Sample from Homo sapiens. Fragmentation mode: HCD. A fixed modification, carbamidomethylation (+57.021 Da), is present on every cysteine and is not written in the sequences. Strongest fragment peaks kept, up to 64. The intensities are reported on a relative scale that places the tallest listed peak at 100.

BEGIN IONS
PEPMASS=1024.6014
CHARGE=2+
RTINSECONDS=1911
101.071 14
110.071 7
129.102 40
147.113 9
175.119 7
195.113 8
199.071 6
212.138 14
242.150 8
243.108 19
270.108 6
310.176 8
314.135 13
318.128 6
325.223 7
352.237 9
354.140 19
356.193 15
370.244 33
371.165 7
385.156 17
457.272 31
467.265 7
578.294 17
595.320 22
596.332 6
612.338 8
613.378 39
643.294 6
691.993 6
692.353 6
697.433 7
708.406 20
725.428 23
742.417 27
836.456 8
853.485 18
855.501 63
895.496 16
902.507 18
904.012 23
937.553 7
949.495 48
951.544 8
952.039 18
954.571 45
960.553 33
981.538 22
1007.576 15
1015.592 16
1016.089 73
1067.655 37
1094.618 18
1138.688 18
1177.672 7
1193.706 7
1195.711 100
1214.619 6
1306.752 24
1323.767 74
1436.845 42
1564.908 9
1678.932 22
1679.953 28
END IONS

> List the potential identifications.
1) KLQNQLQGAIVIERPNVK [firm, 99%]

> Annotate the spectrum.
101.071 Q immonium; 129.102 y1-H2O; 147.113 y1; 242.150 LQ internal; 243.108 QN internal; 352.237 b3-H2O; 356.193 LQN internal; 370.244 b3; 371.165 QNQ internal; 457.272 y4; 467.265 b4-NH3; 595.320 b5-NH3; 612.338 b5; 613.378 y5; 697.433 a6; 708.406 b6-NH3; 725.428 b6; 742.417 y6; 836.456 b7-NH3; 853.485 b7; 855.501 y7; 895.496 y16-NH3++; 904.012 y16++; 937.553 y8-NH3; 951.544 b17++; 952.039 y17-NH3++; 954.571 y8; 960.553 y17++; 981.538 b9; 1015.592 parent-H2O++; 1016.089 parent-NH3++; 1067.655 y9; 1094.618 b10; 1138.688 y10; 1193.706 b11; 1195.711 y11; 1306.752 y12-NH3; 1323.767 y12; 1436.845 y13; 1564.908 y14; 1678.932 y15

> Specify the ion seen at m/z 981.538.
The peak at m/z 981.538 is the ion b9, which here means the first 9 residues (KLQNQLQGA), charge 1+.

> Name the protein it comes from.
Vacuolar protein sorting-associated protein 4B (VPS4B, O75351), residues 115 to 132.

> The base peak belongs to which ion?
m/z 1195.711 is labelled y11, which refers to the last 11 residues (GAIVIERPNVK), charge 1+.

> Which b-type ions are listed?
b3, b5, b6, b7, b9, b10, b11 and b17.